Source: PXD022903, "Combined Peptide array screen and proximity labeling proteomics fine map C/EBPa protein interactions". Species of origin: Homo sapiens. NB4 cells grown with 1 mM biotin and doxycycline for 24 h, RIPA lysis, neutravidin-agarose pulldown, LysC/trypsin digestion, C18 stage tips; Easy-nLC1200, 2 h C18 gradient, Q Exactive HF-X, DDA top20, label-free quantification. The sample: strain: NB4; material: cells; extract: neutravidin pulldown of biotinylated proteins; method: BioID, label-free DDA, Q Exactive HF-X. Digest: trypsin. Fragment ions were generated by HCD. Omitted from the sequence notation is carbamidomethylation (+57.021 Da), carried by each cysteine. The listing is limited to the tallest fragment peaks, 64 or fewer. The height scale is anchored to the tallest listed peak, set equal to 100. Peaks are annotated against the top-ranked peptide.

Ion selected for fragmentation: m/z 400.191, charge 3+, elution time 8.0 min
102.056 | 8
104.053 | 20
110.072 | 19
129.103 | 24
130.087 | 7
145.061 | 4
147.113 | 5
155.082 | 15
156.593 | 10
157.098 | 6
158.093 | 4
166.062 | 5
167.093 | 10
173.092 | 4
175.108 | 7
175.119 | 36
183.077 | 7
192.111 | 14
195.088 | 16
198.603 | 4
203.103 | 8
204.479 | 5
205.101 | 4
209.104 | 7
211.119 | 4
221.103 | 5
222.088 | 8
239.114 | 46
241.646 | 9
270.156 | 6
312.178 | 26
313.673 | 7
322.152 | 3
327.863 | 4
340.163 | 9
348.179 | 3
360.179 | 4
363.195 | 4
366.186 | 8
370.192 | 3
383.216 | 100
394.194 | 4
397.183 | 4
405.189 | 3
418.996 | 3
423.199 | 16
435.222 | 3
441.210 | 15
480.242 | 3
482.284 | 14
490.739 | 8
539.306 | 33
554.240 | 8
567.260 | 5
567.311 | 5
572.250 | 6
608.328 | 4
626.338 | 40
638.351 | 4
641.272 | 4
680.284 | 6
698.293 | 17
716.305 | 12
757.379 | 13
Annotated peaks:
147.113  y1
567.311  y4
638.351  y5
363.195  y6^2+
435.222  y8^2+
129.103  y1-18
130.087  y1-17
490.739  y9-18^2+
183.077  b2-18
102.056  a1
173.092  a2
Putative peptide: EAEGSSAEYKK [highly likely, 90%]
Modified residues: none
Elemental formula: C50H79N13O21
Backbone bonds with an ion: 5 of 10
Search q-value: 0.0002
Protein match: Nuclear autoantigenic sperm protein (NASP, P49321)
Species: Homo sapiens
Stretches of unproven order: E1-E3, G4-S5, E8-K10
Likely co-fragmented peptide: THTTMSGVAHR [z=3] - y1 175.119, b2 239.114, y2 312.178, b3 340.163, y3 383.216, b4 441.210, y4 482.284, y5 539.306, b5 572.250, y6 626.338, b7 716.305, y7 757.379